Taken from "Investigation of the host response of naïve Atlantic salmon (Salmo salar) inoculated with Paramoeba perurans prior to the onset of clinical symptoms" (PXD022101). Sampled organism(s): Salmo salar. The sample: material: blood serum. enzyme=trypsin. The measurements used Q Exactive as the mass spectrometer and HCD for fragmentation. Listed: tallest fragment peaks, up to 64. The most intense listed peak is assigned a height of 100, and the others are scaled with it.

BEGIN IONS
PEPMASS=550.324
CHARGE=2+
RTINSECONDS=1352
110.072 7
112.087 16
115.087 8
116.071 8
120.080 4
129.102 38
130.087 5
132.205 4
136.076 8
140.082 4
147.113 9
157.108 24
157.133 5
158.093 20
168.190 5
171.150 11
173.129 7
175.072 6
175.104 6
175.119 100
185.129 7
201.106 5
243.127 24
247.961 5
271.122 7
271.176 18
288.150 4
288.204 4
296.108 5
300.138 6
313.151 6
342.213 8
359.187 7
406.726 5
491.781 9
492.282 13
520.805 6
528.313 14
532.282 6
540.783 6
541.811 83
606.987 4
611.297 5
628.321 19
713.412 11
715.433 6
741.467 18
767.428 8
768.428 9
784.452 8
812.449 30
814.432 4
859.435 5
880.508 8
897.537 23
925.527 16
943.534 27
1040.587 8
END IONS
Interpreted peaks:
- 175.119: y1 +R
- 288.204: y2 +L
- 741.467: y7
- 943.534: y9 +MA
- 288.150: b2 +RM
- 359.187: b3 +A
- 628.321: b6 +PTA
- 812.449: b8 +LA
- 406.726: b8++
- 925.527: b9 +L
- 157.108: y1-H2O
- 158.093: y1-NH3
- 271.176: y2-NH3
- 342.213: y3-NH3
- 271.122: b2-NH3
- 611.297: b6-NH3
- 784.452: a8
- 897.537: a9
- 541.811: p-NH3++
- 157.133: internal AL-CO
- 185.129: internal AL
- 300.138: internal MAP
- 112.087: immonium R-NH3
Call: RMAPTALALR
Match probability: 0.99
Modifications: none | Theoretical neutral mass: 1098.6332 Da | Matched intensity: 61% | Bond coverage: 6 of 9 | From protein: Complement C4 (LOC106573398, A0ABM3EVL7) | Protein positions: 1006-1015